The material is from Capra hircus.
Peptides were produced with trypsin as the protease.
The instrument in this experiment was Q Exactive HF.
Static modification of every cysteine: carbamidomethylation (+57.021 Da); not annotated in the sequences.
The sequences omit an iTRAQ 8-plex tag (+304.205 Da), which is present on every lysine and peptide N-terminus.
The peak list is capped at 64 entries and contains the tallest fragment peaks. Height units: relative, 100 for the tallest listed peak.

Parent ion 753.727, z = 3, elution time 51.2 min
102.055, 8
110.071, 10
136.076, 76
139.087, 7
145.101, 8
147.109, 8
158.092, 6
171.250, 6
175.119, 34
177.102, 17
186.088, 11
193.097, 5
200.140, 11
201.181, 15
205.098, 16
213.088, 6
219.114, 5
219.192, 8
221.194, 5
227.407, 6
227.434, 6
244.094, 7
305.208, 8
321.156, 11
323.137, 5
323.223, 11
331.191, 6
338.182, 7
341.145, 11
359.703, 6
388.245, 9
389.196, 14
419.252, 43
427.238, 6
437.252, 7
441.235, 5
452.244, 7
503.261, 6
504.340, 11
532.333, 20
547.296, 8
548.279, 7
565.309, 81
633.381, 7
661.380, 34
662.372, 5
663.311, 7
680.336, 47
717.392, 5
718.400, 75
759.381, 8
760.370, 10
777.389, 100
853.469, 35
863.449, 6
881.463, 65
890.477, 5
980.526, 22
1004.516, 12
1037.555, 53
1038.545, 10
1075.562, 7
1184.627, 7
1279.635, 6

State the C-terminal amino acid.
Residue: arginine (R).

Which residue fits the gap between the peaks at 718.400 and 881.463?
The gap comes to 163.063. The residue that fits is tyrosine (Y), residue mass 163.063.

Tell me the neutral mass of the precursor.
Take the m/z, subtract 1.00728, multiply what remains by 3, and you get 2258.159 Da.

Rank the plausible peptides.
1. NLEGYVGFANLPN(deam)QVYR: 0.99

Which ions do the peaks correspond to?
175.12: y1, 338.18: y2, 437.25: y3, 565.31: y4, 680.34: y5, 777.39: y6, 389.20: y6²⁺, 890.48: y7, 1004.52: y8, 1075.56: y9, 1279.64: y11, 419.25: b1, 532.33: b2, 661.38: b3, 718.40: b4, 881.46: b5, 980.53: b6, 1037.56: b7, 1184.63: b8, 158.09: y1-NH3, 321.16: y2-NH3, 547.30: y4-H2O, 548.28: y4-NH3, 663.31: y5-NH3, 760.37: y6-NH3, 863.45: b5-H2O, 504.34: a2, 633.38: a3, 853.47: a5, 177.10: internal-GF-CO, 186.09: internal-AN, 205.10: internal-GF, 213.09: internal-PN(deam), 219.11: internal-FA, 244.09: internal-N(deam)Q, 341.15: internal-PN(deam)Q, 102.06: Imm-E, 136.08: Imm-Y

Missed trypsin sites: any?
None were missed.

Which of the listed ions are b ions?
b1, b2, b3, b4, b5, b6, b7 and b8.

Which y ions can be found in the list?
y1, y2, y3, y4, y5, y6, y7, y8, y9 and y11.

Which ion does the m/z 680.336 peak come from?
The ion observed at m/z 680.336 is y5. It represents the last 5 residues (NQVYR), charge 1+.